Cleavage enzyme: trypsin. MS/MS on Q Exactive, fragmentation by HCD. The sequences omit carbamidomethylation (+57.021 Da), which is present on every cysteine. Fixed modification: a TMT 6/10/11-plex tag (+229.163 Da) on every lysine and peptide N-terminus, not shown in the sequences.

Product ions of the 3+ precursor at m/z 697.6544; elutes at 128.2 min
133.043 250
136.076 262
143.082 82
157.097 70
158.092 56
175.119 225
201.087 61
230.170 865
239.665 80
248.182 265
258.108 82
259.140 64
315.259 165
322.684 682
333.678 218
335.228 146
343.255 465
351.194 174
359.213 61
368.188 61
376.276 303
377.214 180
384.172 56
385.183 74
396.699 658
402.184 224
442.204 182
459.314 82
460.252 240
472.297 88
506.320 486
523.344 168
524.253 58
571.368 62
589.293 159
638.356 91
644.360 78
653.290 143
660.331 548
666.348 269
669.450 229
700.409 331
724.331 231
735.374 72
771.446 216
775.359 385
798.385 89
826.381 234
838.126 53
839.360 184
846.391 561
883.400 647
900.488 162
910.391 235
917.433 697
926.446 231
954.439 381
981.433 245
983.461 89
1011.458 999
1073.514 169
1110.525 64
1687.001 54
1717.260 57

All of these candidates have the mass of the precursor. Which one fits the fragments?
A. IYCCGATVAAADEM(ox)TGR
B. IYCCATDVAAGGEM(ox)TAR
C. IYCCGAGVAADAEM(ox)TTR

Choice C (IYCCGAGVAADAEM(ox)TTR). Matches among the b and y ions: 7 for A, 5 for B and 16 for C.

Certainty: secure
Peak assignments:
imm(C(cam))	133.043
imm(Y)	136.076
y1-NH3	158.092
y1	175.119
intact tag	230.170
internal AAD	258.108
y2-NH3	259.140
a1	315.259
b1	343.255
y3	377.214
y4-CH4SO	460.252
b2	506.320
y4	524.253
y5-CH4SO	589.293
a3	638.356
y5	653.290
y6-CH4SO	660.331
b3	666.348
y6	724.331
y7-CH4SO	775.359
a4	798.385
b4	826.381
y7	839.360
y8-CH4SO	846.391
b5	883.400
y8	910.391
y9-CH4SO	917.433
a6	926.446
b6	954.439
y9	981.433
a7	983.461
b7	1011.458
b8	1110.525